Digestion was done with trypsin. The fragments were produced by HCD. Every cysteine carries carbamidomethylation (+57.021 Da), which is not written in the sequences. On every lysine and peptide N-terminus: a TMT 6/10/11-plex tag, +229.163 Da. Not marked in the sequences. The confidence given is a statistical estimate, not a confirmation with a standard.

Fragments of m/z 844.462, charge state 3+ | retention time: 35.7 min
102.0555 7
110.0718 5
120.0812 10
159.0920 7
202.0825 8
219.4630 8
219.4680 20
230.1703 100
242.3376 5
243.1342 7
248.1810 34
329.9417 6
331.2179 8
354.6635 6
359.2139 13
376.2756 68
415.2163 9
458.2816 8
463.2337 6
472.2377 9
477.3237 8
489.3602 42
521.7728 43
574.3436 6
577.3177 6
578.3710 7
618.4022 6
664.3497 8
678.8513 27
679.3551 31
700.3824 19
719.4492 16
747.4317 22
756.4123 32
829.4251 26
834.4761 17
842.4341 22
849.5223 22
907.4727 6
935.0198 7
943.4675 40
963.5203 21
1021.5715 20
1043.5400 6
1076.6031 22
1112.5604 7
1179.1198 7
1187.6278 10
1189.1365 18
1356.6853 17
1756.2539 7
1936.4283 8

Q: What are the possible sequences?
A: VENQENVSNLVIEDTELK
Confidence in the match: 99%

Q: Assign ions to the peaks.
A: cleaved tag at 230.1703 | y1 at 376.2756 | y2 at 489.3602 | b6 at 943.4675 | b5 at 829.4251 | y7 at 1076.6031 | y6 at 963.5203 | b4 at 700.3824 | y5 at 834.4761 | b10 at 1356.6853 | y4 at 719.4492 | b2 at 458.2816 | imm E at 102.0555 | y3 at 618.4022
Looks chimeric with: EAFSLFDKDGDGTITTK, charge 3, m/z 844.80; its peaks: y2 at 477.3237 | b3 at 577.3177 | y3 at 578.3710 | b4 at 664.3497 | y6 at 849.5223 | y8 at 1021.5715